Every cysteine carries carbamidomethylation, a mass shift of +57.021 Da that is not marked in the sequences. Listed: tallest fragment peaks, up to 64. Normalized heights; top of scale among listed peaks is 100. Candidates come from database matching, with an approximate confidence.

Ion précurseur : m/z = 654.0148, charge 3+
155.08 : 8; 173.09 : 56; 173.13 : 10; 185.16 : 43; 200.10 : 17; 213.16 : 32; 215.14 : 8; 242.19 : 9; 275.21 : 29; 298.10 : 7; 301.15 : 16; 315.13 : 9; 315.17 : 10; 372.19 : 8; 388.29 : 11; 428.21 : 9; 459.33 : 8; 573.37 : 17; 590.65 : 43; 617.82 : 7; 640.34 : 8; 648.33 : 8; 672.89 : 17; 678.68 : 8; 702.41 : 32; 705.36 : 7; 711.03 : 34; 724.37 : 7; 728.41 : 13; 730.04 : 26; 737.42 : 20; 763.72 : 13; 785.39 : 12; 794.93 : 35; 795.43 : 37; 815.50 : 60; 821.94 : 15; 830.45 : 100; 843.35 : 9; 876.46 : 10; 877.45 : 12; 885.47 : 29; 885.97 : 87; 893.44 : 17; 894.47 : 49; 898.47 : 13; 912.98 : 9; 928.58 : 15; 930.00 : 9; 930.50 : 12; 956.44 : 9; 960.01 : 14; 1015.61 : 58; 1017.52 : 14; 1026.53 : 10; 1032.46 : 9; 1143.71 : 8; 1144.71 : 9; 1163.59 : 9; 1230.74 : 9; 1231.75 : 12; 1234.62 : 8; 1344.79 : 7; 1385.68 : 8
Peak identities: 275.21 is y2; 388.29 is y3; 459.33 is y4; 573.37 is y5; 702.41 is y6; 815.50 is y7; 928.58 is y8; 1015.61 is y9; 1143.71 is y10; 1230.74 is y11; 1344.79 is y12; 672.89 is y12 2+; 737.42 is y13 2+; 794.93 is y14 2+; 830.45 is y15 2+; 894.47 is y16 2+; 930.00 is y17 2+; 173.09 is b2; 301.15 is b3; 372.19 is b4; 1032.46 is b10; 728.41 is y13-H2O 2+; 821.94 is y15-NH3 2+; 885.47 is y16-H2O 2+; 885.97 is y16-NH3 2+; 155.08 is b2-H2O; 648.33 is precursor-NH3 3+; 200.10 is AQ internal; 242.19 is LK internal; 315.13 is QAD internal; 428.21 is IENA internal; 795.43 is y14 2+ M+1; 930.50 is y17 2+ M+1; 1144.71 is y10 M+1; 1231.75 is y11 M+1
Proposed peptides:
1. TAQADENSKSIIENALKK (confidence 0.99)
Modified residues: none
Mass error: -2.4 ppm
Intensity explained: 67%
Cleavages seen: 16 of 17

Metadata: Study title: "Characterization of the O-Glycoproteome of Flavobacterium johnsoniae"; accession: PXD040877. Taxon: Flavobacterium johnsoniae UW101. Experimental condition: strain: UW101; extract: SDS-PAGE gel bands, trypsin digest. Digestion was done with trypsin. Mass spectrometer: Orbitrap Fusion Lumos.